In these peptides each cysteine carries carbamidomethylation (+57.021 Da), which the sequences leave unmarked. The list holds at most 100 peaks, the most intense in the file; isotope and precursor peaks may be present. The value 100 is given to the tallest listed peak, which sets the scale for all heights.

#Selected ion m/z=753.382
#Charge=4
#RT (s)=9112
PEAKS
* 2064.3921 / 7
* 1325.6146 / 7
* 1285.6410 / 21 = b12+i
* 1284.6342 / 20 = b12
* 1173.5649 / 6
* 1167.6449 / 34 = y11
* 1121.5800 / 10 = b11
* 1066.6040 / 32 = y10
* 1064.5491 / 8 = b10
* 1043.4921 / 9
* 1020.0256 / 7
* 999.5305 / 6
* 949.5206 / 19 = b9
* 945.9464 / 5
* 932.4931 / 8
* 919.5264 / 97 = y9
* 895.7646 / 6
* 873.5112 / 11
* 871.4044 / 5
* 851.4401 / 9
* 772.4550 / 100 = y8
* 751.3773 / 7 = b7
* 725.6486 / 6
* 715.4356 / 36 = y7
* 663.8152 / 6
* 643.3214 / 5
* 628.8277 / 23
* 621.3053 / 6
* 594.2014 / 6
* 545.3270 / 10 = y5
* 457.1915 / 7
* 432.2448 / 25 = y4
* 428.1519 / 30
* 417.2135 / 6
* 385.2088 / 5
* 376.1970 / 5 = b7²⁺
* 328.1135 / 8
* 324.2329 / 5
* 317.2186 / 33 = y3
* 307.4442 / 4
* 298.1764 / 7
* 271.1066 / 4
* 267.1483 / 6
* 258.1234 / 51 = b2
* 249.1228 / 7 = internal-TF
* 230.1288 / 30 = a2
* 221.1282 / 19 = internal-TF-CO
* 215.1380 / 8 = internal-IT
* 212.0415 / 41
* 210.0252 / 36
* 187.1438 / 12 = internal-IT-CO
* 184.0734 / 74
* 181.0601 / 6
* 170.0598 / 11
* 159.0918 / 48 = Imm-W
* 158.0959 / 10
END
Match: WAITAAHVVDGYEESTLTFFGGLIDGIK
Estimated confidence: very likely
Not ruled out: none in contention
Elemental formula: C140H208N32O42
Monoisotopic mass: 3009.5124 Da
Intensity explained: 61%
Bond coverage: 14 of 27
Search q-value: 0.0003
Protein match: Mannan-binding lectin serine protease 2 (LOC106597909, A0A1S3QWE3)
Position in protein: 465-492
Taxon: Salmo salar

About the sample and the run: Taxon: Salmo salar. Experimental condition: material: blood plasma. The digestion used trypsin. What were the spectra measured on? Q Exactive.